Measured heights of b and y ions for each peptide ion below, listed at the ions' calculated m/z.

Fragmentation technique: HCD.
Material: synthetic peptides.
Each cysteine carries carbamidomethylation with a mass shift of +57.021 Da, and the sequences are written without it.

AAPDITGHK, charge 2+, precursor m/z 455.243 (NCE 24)
143.081	60	b2
384.206	999	y7++
419.725	40	y8++
442.241	20	y4
555.325	30	y5
670.352	30	y6
767.405	140	y7

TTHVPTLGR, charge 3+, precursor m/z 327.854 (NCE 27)
173.116	30	y3++
175.119	210	y1
203.103	40	b2
232.140	769	y2
268.645	30	b5++
272.166	180	y5++
340.162	669	b3
345.224	999	y3
390.230	20	y7++
439.230	410	b4
440.754	40	y8++
446.272	509	y4
536.283	30	b5
543.325	579	y5
637.330	40	b6
642.393	110	y6

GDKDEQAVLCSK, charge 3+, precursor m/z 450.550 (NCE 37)
147.113	170	y1
173.056	70	b2
234.145	629	y2
273.114	40	b5++
301.151	50	b3
303.668	10	y5++
337.143	40	b6++
394.175	989	y3
416.178	250	b4
507.260	999	y4
545.220	210	b5
606.328	340	y5
673.279	120	b6
677.365	150	y6
744.316	80	b7

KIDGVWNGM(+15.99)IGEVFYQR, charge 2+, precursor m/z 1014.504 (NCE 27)
175.119	333	y1
242.186	95	b2
303.178	238	y2
357.213	999	b3
466.241	285	y3
513.303	761	b5
613.309	428	y4
699.382	285	b6
712.378	380	y5
758.356	95	y12++
813.425	333	b7
841.420	143	y6
893.914	95	y15++
898.442	571	y7
950.457	190	y16++
1011.526	333	y8
1130.566	95	b10
1158.561	95	y9
1215.583	380	y10
1316.630	95	b12
1329.626	476	y11
1415.699	190	b13
1515.705	666	y12
1671.795	285	y14
1786.822	190	y15

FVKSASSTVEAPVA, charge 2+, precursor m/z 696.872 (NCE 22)
247.144	27	b2
286.176	999	y3
357.213	175	y4
486.256	40	y5
518.769	108	b10++
554.288	203	b11++
585.324	27	y6
602.814	203	b12++
620.340	54	b6
652.348	243	b13++
808.420	40	b8
907.488	95	b9
1018.505	40	y11
1036.531	149	b10
1107.568	770	b11
1146.600	27	y12

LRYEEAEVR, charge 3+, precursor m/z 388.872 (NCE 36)
175.119	619	y1
270.192	490	b2
274.187	999	y2
403.230	500	y3
433.256	130	b3
474.267	460	y4
526.262	50	y8++
562.298	460	b4
603.310	140	y5
691.341	280	b5
732.352	30	y6
762.378	30	b6

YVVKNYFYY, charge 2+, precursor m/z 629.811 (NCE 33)
182.081	999	y1
263.139	679	b2
345.145	669	y2
362.207	100	b3
490.302	50	b4
492.213	30	y3
604.345	150	b5
767.409	519	b6
914.477	519	b7
996.483	240	y7
1077.540	70	b8
1095.551	20	y8

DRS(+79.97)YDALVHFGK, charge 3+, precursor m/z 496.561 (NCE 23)
147.113	180	y1
204.134	70	y2
244.634	180	y4++
294.169	240	y5++
350.711	210	y6++
351.203	300	y3
359.116	110	b5++
386.229	529	y7++
394.634	70	b6++
439.134	30	b3
443.743	40	y8++
451.176	100	b7++
488.262	999	y4
525.274	70	y9++
569.240	180	b9++
587.330	859	y5
671.285	110	b11++
700.414	260	y6
717.224	490	b5
771.451	110	y7
788.261	889	b6
901.345	490	b7
1000.414	120	b8